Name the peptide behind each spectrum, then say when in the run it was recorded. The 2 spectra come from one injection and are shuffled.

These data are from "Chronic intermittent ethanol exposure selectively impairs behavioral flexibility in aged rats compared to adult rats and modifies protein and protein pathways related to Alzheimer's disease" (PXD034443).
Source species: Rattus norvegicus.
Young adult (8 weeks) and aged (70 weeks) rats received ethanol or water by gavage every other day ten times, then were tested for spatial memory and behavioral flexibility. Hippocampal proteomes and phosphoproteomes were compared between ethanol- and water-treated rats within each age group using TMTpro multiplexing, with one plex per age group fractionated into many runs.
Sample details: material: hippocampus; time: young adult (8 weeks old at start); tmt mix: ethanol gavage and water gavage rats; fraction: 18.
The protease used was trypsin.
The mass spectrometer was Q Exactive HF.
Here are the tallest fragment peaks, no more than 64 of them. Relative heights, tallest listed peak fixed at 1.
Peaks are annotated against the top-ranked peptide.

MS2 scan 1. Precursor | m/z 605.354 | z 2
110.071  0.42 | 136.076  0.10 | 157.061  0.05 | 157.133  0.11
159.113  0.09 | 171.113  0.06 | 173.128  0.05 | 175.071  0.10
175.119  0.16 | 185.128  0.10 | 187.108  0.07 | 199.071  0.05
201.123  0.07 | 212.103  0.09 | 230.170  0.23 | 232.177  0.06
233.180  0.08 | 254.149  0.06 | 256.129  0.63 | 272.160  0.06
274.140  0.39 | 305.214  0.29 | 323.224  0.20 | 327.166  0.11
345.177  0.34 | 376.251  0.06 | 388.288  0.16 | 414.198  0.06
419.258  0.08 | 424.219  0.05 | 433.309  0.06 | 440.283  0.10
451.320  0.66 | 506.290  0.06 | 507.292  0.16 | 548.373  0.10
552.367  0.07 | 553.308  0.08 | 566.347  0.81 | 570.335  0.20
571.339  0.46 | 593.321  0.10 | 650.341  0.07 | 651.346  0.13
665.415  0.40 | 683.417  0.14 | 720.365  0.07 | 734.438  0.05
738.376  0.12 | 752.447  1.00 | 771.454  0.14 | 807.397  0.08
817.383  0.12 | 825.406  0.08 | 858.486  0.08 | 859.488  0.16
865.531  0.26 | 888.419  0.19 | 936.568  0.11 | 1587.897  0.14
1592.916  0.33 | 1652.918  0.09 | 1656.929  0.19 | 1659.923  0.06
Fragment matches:
  157.061 b2-H2O
  157.133 internal AL-CO
  159.113 internal SV-CO
  171.113 internal VA
  173.128 internal LS-CO
  175.071 b2
  185.128 internal AL
  187.108 internal SV
  201.123 internal LS
  254.149 internal ALS-H2O
  256.129 b3-H2O
  272.160 internal ALS
  274.140 b3
  305.214 cleaved tag
  327.166 b4-H2O
  345.177 b4
  433.309 y1-H2O
  451.320 y1
  566.347 y2
  665.415 y3
  734.438 y4-H2O
  752.447 y4
  865.531 y5
  936.568 y6
Candidate: SSVALSVDK[TMTpro]
Estimated confidence: 0.99
Competing matches: -
RT: 43.6 min

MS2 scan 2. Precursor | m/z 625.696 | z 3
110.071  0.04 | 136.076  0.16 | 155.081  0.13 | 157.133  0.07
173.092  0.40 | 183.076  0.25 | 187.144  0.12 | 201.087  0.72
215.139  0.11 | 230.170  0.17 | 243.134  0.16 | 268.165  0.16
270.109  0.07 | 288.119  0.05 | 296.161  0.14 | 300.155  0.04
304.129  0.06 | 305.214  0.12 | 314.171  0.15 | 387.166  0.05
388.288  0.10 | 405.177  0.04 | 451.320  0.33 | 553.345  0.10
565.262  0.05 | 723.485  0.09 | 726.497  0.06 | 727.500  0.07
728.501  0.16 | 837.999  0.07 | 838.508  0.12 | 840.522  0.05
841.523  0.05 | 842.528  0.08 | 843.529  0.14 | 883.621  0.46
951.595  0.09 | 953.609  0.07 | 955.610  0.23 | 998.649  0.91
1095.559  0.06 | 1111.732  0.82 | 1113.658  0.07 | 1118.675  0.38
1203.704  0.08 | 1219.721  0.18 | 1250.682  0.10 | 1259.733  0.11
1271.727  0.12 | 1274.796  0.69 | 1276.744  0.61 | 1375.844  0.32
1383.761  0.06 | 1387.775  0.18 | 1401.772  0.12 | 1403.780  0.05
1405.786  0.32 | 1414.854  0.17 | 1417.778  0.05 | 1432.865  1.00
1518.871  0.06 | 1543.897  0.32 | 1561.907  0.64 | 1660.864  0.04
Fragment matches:
  136.076 immonium Y
  173.092 a2
  183.076 b2-H2O
  201.087 b2
  215.139 internal IE-CO
  243.134 internal IE
  270.109 internal EGT-H2O
  288.119 internal EGT
  296.161 b3-H2O
  300.155 internal IEG
  305.214 cleaved tag
  314.171 b3
  451.320 y1
  837.999 y9++
  883.621 y2
  998.649 y3
  1111.732 y4
  1274.796 y5
  1375.844 y6
  1414.854 y7-H2O
  1432.865 y7
  1543.897 y8-H2O
  1561.907 y8
Candidate: EAIEGTYIDK[TMTpro]K[TMTpro]
Estimated confidence: 0.99
Competing matches: -
RT: 44.6 min